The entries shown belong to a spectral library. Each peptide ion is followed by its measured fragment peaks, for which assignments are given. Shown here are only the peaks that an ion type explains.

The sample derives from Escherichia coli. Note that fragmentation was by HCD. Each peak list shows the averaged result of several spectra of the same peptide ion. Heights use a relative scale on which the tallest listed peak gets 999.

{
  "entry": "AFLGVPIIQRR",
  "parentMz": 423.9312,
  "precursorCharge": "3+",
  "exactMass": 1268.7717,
  "mass": [120.0818,526.3442,191.1193,469.8018,391.7562,219.1145,175.1204,383.2429,183.1507,765.4782,782.5031,199.1820,211.1458,233.1665,555.3394,171.1139,599.8784,441.2914,101.0721,261.1594,112.0880,197.1301,310.2146,143.1190,227.1774],
  "i": [999,866,690,641,611,248,210,167,136,119,104,103,94,74,67,64,62,60,54,48,46,44,42,41,34],
  "label": ["F immonium","y9++","a2","y8++","y6++","b2","y1","y6-NH3++","int. PI-CO","y6-NH3","y6","int. II-CO","int. PI","int. FL-CO","y4-NH3","int. LG","y10++","y7++","Q immonium","int. FL","R-NH3 immonium","int. VP","int. VPI","int. LG-CO","int. II"]
}
Chance of being right: 0.99